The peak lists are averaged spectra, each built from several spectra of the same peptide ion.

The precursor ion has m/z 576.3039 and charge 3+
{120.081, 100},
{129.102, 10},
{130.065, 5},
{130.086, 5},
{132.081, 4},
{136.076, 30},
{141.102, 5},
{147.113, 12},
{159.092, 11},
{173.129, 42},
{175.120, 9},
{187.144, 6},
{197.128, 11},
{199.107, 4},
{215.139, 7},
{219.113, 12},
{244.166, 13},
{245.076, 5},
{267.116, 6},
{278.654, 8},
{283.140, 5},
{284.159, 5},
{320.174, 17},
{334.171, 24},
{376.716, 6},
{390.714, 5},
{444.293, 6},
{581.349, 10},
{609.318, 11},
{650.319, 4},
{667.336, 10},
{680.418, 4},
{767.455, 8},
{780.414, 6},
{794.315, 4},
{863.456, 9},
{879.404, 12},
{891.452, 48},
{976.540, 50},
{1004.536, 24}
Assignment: SLTVDESDLSVHLVGR [0.90]
Modifications: none
Calculated mass: 1725.8897 Da
Protein: Cyclic di-GMP phosphodiesterase PdeR (pdeR, P77334)
Species: Escherichia coli
Residues the ladder does not order: S1-L9, L13-G15
Identified fragments:
173.129 a2+
581.349 y5+
175.120 y1+
767.455 y7+
444.293 y4+
284.159 b3-H2O+
680.418 y6+

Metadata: Biological source: Escherichia coli. The technique used to fragment the peptides was HCD.